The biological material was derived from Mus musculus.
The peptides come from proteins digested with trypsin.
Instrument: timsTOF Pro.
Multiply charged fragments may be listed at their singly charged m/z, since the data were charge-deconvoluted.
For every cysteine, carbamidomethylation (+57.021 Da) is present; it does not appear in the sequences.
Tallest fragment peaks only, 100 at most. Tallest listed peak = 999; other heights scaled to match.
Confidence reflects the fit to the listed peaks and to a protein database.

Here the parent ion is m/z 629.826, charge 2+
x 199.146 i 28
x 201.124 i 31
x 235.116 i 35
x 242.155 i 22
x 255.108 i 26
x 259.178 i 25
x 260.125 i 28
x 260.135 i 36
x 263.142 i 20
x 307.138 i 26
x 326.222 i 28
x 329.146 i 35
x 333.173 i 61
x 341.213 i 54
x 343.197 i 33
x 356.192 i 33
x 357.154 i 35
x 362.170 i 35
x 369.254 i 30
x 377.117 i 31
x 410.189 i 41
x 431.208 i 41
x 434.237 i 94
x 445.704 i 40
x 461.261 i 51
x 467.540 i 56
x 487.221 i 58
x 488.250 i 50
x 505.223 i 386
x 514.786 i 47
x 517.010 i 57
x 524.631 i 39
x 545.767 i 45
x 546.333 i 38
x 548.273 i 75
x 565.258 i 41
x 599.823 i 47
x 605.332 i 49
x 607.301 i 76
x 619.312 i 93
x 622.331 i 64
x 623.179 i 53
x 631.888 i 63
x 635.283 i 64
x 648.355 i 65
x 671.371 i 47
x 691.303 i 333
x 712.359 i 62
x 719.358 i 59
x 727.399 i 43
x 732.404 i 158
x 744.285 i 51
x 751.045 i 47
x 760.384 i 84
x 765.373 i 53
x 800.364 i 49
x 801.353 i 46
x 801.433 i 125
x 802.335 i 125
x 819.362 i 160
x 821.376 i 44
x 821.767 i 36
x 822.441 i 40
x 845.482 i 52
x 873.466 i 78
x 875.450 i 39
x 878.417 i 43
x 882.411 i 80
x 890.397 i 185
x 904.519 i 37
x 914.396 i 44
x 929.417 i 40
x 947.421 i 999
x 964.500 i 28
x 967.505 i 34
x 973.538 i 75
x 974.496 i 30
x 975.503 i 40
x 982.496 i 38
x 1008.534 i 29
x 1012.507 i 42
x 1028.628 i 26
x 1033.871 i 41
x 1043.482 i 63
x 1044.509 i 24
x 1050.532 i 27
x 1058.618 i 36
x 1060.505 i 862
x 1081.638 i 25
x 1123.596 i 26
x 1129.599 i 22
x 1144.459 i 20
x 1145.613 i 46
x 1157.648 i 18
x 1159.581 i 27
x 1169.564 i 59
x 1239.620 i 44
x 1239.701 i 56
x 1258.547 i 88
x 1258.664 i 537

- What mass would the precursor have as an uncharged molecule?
  The value is 1257.637 Da, the product of (m/z − 1.00728) and 2.

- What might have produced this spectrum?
  1. VVLGAQWGDEGK - firm, 99%

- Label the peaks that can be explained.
  333.17: y3+; 505.22: y5+; 691.30: y6+; 819.36: y7+; 410.19: y7++; 890.40: y8+; 445.70: y8++; 947.42: y9+; 1060.51: y10+; 1159.58: y11+; 199.15: b2+; 369.25: b4+; 487.22: y5-H2O+; 801.35: y7-H2O+; 802.34: y7-NH3+; 929.42: y9-H2O+; 1043.48: y10-NH3+

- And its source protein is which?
  Adenylosuccinate synthetase isozyme 2 (Adss2, P46664), residues 32 to 43; the same sequence is also encoded elsewhere (other genes: 1).

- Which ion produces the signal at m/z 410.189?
  For m/z 410.189, the assignment is y7++: the last 7 residues (QWGDEGK), charge 2+.

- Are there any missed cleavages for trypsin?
  None were missed.